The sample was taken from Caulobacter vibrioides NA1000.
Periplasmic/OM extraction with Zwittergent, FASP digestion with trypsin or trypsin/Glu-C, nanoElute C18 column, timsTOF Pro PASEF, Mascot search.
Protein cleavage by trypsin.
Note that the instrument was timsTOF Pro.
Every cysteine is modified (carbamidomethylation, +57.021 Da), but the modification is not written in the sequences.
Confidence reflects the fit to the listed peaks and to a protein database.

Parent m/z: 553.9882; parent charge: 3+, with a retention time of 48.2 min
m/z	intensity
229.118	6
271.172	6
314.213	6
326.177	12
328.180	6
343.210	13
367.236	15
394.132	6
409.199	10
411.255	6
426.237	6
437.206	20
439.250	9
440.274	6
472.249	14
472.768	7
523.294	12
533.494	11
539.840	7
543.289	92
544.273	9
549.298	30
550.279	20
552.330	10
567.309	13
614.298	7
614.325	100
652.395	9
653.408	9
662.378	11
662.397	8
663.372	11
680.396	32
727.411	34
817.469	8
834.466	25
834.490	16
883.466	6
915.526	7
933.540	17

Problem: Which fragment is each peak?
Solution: 343.210 y3, 472.249 y4, 543.289 y5, 614.325 y6, 727.411 y7, 567.309 b5, 680.396 b6, 834.466 b8, 933.540 b9, 326.177 y3-NH3, 437.206 b4-NH3, 549.298 b5-H2O, 550.279 b5-NH3, 662.397 b6-H2O, 663.372 b6-NH3, 915.526 b9-H2O, 229.118 internal DL, 367.236 internal IPGV

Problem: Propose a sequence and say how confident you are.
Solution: QPDLLIPGVIAAEPAR 0.99

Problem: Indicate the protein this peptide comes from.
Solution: Nicotinate-nucleotide--dimethylbenzimidazole phosphoribosyltransferase (CCNA_01367, A0A0H3C745), residues 137 to 152.

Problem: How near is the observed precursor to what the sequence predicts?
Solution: Calculated m/z 553.9858 implies an error of +4.3 ppm.